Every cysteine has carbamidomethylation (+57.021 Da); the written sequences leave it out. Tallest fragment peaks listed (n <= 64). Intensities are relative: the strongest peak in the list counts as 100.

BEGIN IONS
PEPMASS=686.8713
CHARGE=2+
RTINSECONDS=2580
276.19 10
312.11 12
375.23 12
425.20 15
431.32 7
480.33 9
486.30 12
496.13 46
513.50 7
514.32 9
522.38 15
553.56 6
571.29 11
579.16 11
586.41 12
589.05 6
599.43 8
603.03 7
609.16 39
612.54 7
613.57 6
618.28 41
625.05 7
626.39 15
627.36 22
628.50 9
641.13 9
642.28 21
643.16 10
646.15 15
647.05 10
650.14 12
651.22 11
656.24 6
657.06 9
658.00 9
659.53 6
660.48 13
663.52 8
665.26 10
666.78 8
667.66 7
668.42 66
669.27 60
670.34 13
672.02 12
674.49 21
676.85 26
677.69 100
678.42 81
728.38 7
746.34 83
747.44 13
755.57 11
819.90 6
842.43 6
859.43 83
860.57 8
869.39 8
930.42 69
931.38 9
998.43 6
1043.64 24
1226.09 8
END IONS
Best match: Q[Deamidated]SILAIQNEVEK
Chance of being right: 0.99
PTMs: deamidation on Q1 | Molecular formula: C59H101N15O22 | Calculated monoisotopic mass: 1371.7246 Da | Precursor mass error: +2.5 ppm | Intensity explained: 47% | Bond coverage: 8 of 11 | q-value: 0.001 | Source protein: Alpha-actinin-2 (Actn2, Q9JI91) | Location: 573-584 | Organism: Mus musculus | Measured neutral mass: 1371.728 Da | Residues whose order the peaks leave open: Q1-I3, E11-K12
Explained peaks:
mz,ion
276.19,y2
312.11,b3-H2O
375.23,y3
425.20,b4-H2O
486.30,a5
514.32,b5
522.38,y9^2
599.43,a6
618.28,y5
627.36,b6
628.50,b6 M+1
677.69,prec-H2O^2
728.38,y6-H2O
746.34,y6
747.44,y6 M+1
842.43,y7-NH3
859.43,y7
860.57,y7 M+1
869.39,b8
930.42,y8
931.38,y8 M+1
998.43,b9
1043.64,y9

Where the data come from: Source species: Mus musculus. Experimental condition: material: heart ventricle lysate; treatment: IgG isotype control antibody. Cleaved with trypsin. These are CID spectra acquired on LTQ Orbitrap Discovery. Fragment masses are of low resolution, good to about 0.5 m/z.